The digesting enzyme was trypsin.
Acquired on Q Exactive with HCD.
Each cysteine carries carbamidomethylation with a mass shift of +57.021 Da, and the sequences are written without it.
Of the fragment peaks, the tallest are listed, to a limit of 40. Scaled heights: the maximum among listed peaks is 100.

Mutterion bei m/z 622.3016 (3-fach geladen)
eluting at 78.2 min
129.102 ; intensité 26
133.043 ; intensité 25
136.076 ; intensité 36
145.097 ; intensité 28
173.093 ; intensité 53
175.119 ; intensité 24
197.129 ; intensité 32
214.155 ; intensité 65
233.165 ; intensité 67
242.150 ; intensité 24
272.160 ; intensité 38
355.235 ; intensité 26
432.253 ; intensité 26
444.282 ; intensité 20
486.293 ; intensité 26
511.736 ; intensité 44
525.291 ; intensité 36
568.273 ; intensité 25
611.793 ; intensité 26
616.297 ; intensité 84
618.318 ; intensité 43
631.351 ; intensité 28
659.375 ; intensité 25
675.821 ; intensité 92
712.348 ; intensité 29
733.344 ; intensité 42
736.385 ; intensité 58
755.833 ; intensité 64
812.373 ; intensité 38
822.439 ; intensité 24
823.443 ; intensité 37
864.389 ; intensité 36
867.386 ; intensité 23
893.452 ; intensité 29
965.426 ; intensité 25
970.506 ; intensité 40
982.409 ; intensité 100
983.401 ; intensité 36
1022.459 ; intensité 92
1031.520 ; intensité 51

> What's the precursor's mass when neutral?
The expression (m/z − 1.00728) × 3 evaluates to 1863.883 Da.

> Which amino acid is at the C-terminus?
Arginine, i.e. R.

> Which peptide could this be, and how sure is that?
QLLCGASIGTMDADKER (confidence 0.99)

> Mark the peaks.
immonium C(cam) 133.043, y1 175.119, a2 214.155, b2 242.150, int(ASI) 272.160, b3 355.235, y3 432.253, y9²⁺ 511.736, y10²⁺ 568.273, y11²⁺ 611.793, parent-H2O³⁺ 616.297, y5 618.318, y13²⁺ 675.821, b7-H2O 712.348, y6 733.344, y14²⁺ 755.833, y15²⁺ 812.373, y7 864.389, y8 965.426, y9 1022.459